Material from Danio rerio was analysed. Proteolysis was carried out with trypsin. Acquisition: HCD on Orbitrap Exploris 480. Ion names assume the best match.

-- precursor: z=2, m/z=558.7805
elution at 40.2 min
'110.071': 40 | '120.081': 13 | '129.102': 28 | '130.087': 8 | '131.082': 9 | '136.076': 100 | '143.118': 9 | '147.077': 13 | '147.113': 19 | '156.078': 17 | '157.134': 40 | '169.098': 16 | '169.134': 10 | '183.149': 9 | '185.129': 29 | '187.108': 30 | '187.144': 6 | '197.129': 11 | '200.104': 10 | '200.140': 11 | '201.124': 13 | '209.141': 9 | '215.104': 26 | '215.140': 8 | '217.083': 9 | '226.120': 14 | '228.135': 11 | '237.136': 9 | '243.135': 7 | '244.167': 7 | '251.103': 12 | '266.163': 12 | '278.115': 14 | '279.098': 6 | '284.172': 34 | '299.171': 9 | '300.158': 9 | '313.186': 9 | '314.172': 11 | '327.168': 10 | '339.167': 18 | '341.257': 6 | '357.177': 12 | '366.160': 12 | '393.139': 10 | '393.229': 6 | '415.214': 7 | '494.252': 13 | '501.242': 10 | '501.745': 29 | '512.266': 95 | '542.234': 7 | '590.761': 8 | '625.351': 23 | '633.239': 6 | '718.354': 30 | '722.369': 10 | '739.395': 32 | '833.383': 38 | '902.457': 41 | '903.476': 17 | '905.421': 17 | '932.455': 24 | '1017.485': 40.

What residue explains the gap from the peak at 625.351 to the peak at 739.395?
The gap equals 114.044 and corresponds to asparagine (N), which has a residue mass of 114.043.

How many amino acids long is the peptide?
Peptide length = 9 residues.

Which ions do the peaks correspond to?
ion	m/z
imm. Y	136.076
y4	512.266
y7	902.457
imm. H	110.071
y8	1017.485
b7	833.383
y2	284.172
y6	739.395
a2	187.108
y1-H2O	129.102
b2	215.104
y5	625.351
y1	147.113
int. YN	278.115
y4-H2O	494.252
int. PMH	366.160
int. DY-CO	251.103
y2-H2O	266.163
int. NL	228.135
int. NL-CO	200.140
y6-NH3	722.369
int. DYN	393.139
y1-NH3	130.087
y3	415.214
int. DY	279.098

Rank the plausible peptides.
VDYNLPMHK, 0.99

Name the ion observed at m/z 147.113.
The ion observed at m/z 147.113 is y1. It represents the last residue (K), charge 1+.

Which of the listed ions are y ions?
y1, y2, y3, y4, y5, y6, y7 and y8.